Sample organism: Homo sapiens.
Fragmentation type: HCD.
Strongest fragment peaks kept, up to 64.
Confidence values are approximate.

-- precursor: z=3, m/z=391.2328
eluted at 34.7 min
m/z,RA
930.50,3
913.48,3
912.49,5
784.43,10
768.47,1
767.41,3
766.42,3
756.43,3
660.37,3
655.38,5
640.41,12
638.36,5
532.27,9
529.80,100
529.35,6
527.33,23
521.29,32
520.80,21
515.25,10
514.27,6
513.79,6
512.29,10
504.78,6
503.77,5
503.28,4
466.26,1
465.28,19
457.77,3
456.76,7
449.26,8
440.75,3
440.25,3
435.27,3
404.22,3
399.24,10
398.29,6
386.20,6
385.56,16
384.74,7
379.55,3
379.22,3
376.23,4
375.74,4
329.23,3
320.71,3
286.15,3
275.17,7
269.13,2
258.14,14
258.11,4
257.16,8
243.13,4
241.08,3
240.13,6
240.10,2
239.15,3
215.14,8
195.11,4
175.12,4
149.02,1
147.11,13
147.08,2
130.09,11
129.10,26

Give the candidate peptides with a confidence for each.
[+42.0106]-SIRLKQEQK (0.99)

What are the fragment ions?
[(129.10, "y(1)-H2O"), (130.09, "y(1)-NH3"), (147.11, "y(1)"), (215.14, "a(2)"), (243.13, "b(2)"), (257.16, "y(2)-H2O"), (258.14, "y(2)-NH3"), (275.17, "y(2)"), (320.71, "b(5)^2"), (375.74, "b(6)-H2O^2"), (376.23, "b(6)-NH3^2"), (384.74, "b(6)^2"), (385.56, "p-NH3^3"), (386.20, "y(3)-H2O"), (398.29, "int(RLK)"), (399.24, "b(3)"), (404.22, "y(3)"), (440.25, "b(7)-H2O^2"), (440.75, "b(7)-NH3^2"), (449.26, "b(7)^2"), (465.28, "y(7)^2"), (504.78, "b(8)-NH3^2"), (514.27, "y(4)-H2O"), (515.25, "y(4)-NH3"), (532.27, "y(4)"), (640.41, "b(5)"), (660.37, "y(5)"), (768.47, "b(6)")]

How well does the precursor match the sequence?
The m/z calculates to 391.2313, so the error is +3.8 ppm.

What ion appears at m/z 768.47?
That's b(6) at m/z 768.47, in other words the first 6 residues (SIRLKQ), charge 1+.

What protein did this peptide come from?
Voltage-dependent L-type calcium channel subunit beta-3 (CACNB3, P54284), residues 126 to 134.

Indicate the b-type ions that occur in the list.
b2, b3, b5, b6 and b7.